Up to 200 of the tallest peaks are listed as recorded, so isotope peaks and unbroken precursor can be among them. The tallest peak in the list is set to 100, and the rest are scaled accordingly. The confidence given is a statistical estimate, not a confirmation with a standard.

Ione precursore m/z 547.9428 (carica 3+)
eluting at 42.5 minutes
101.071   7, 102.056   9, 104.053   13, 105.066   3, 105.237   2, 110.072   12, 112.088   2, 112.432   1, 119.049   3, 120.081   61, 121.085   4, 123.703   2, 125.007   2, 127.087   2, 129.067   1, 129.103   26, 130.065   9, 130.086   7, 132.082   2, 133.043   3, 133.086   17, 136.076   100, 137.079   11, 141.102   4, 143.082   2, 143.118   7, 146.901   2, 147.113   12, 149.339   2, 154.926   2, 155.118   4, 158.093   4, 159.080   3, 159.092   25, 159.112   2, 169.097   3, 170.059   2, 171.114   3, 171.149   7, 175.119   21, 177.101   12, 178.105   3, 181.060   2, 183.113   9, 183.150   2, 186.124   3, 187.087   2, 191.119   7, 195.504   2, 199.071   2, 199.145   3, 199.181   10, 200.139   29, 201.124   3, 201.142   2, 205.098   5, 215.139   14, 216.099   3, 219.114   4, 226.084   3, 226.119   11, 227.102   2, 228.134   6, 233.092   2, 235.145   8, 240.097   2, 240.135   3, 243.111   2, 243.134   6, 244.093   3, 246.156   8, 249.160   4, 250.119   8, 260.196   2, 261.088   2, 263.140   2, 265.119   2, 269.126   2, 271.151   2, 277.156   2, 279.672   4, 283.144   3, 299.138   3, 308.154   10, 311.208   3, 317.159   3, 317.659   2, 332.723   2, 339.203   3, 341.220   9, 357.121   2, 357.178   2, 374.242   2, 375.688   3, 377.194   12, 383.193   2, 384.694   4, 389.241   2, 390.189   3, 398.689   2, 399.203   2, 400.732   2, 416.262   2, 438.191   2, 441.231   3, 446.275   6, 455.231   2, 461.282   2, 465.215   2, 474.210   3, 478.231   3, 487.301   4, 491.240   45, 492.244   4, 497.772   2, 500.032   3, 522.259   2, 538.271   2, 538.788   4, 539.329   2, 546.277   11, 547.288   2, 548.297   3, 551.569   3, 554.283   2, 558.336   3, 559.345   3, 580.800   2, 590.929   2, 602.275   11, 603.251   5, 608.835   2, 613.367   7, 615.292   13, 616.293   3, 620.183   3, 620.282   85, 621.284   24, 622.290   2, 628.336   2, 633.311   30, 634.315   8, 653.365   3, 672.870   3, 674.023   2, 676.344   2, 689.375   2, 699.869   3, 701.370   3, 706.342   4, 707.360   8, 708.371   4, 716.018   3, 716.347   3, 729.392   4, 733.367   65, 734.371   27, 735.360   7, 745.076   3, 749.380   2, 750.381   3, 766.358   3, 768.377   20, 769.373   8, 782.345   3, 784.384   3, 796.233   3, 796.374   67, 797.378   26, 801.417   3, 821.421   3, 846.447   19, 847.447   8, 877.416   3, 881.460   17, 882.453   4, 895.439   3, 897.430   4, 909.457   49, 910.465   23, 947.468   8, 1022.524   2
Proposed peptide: NRQFSYLIENMAR - 0.99
PTMs: none
Elemental formula: C71H112N22O21S
Theoretical neutral mass: 1640.8093 Da
Mass error: -1.7 ppm
Cleavages seen: 10 of 12
Precursor neutral mass: 1640.807 Da
Fragment matches:
Imm-Q	101.071
Imm-E	102.056
Imm-M	104.053
Imm-R-NH3	112.088
Imm-F	120.081
Imm-F isotope	121.085
Imm-Y	136.076
Imm-Y isotope	137.079
y1-NH3	158.093
y1	175.119
internal IE-CO	215.139
internal EN-CO	216.099
internal EN-H2O	226.084
internal IE	243.134
internal EN	244.093
y2	246.156
internal YL-CO	249.160
b2	271.151
internal YL	277.156
b5-H2O++	308.154
b5++	317.159
b5++ isotope	317.659
internal IEN	357.178
y3	377.194
b6++	398.689
b7++	455.231
y4-NH3	474.210
y4	491.240
y4 isotope	492.244
b4	546.277
y5-H2O	602.275
y5-NH3	603.251
y5	620.282
y5 isotope	621.284
y5 2nd isotope	622.290
b5	633.311
b5 isotope	634.315
y6	733.367
y6 isotope	734.371
a6	768.377
a6 isotope	769.373
b6	796.374
b6 isotope	797.378
y7	846.447
y7 isotope	847.447
a7	881.460
b7	909.457
b7 isotope	910.465

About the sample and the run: The specimen is from Homo sapiens. Sample conditions: strain: HEK293T; medium: DMEM with 10% fetal calf serum and 2 mM glutamine; method: Q Exactive, HCD, label-free. The protein sample was treated with trypsin for digestion. Precursors were fragmented using HCD.